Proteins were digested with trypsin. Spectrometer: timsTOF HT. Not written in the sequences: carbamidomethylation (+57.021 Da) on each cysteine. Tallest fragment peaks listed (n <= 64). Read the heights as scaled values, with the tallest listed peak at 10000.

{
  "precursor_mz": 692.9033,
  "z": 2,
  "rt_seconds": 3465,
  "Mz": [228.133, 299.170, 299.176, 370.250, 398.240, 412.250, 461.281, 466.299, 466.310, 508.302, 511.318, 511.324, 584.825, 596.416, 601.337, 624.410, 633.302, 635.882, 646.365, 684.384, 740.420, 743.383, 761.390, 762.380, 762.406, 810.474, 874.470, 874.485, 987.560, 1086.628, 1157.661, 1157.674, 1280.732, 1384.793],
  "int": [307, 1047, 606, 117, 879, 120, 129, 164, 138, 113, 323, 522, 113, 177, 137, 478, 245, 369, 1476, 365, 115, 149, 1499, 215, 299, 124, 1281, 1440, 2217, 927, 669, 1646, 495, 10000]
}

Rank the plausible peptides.
NLAVLLDANRTGK (99%)

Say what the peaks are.
y4: 461.281
y6: 646.365
y7: 761.390
y8: 874.470
y9: 987.560
y10: 1086.628
y11: 1157.661
y12 2+: 635.882
b2: 228.133
b3: 299.170
b4: 398.240
b5: 511.324
b6: 624.410
b8: 810.474
y7-H2O: 743.383
a6: 596.416
p-NH3 2+: 684.384
p: 1384.793

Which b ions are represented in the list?
b2, b3, b4, b5, b6 and b8.

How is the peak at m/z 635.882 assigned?
m/z 635.882 is labelled y12 2+, which refers to the last 12 residues (LAVLLDANRTGK), charge 2+.

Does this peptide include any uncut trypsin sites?
The missed-cleavage count is 1, with no cut after R10.

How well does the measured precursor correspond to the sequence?
The calculated m/z is 692.8990, so the error is +6.2 ppm.